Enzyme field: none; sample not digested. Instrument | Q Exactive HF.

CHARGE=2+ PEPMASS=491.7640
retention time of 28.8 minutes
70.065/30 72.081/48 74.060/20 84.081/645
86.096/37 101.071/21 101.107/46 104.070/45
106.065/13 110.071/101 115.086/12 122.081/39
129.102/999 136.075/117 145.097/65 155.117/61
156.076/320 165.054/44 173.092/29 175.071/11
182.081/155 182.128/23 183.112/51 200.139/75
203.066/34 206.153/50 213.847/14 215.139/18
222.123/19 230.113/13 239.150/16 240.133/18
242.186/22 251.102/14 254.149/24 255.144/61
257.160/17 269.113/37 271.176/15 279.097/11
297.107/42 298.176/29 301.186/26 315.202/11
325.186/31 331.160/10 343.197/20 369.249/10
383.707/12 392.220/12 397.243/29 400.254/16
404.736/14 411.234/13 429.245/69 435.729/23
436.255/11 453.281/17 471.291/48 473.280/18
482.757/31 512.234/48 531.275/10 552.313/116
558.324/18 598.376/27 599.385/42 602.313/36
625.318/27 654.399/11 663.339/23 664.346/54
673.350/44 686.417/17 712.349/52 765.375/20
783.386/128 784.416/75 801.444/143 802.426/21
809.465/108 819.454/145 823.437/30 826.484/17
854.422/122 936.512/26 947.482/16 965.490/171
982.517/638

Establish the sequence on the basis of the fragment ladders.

Precursor neutral mass is 981.513 Da (m/z 491.7640, charge state 2+).

In the y series, reading runs from the C-terminus and begins at water plus a proton (19.018):
y1 182.081: +163.063 = Y
y2 269.113: +87.032 = S
y4 512.234: +243.121 = a gap that fits D + K, or R + S (order open)
y ion 783.386: +271.152 = residues left unassigned
y ion 854.422: +71.036 = A
Beyond the last y ion, up to the whole peptide (MH+): 128.10 = K

b-ion series, N-terminus onward, starting at 1.007 (a proton):
b2 200.139: +199.132 = a gap that fits A + K (order open)
b4 400.254: +200.115 = a gap that fits L/I + S, or T + V (order open)
b5 471.291: +71.037 = A
b6 599.385: +128.094 = K
b8 801.444: +202.059 = a gap that fits A + M, or C + V, or D + S (order open)
Going from the last b ion to the whole peptide (MH+ minus water): 163.07 = Y

Joining the ladders at b 599.385 and y 269.113: 115.03 = D

Together the steps give KA(200.115 Da)AKDSY, with each open stretch written as its mass.

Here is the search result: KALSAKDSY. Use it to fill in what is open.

LS accounts for the 200.115 gap (calc. 200.116).
The whole peptide comes to 981.513 Da, against 981.513 measured.

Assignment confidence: confident, 99%
What each peak is:
* 84.081 = Imm-K-NH3
* 982.517 = parent
* 182.081 = y1
* 801.444 = b8
* 783.386 = y7
* 854.422 = y8
* 136.075 = Imm-Y
* 784.416 = b8-NH3
* 200.139 = b2
* 183.112 = b2-NH3
* 512.234 = y4
* 471.291 = b5
* 101.107 = a1
* 599.385 = b6
* 86.096 = Imm-L/I
* 269.113 = y2
* 482.757 = parent-H2O^2
* 182.128 = b2-H2O
* 343.197 = int. ALSA
* 765.375 = y7-H2O
* 453.281 = b5-H2O
* 400.254 = b4
* 251.102 = y2-H2O
* 392.220 = b8-H2O^2
* 331.160 = int. KDS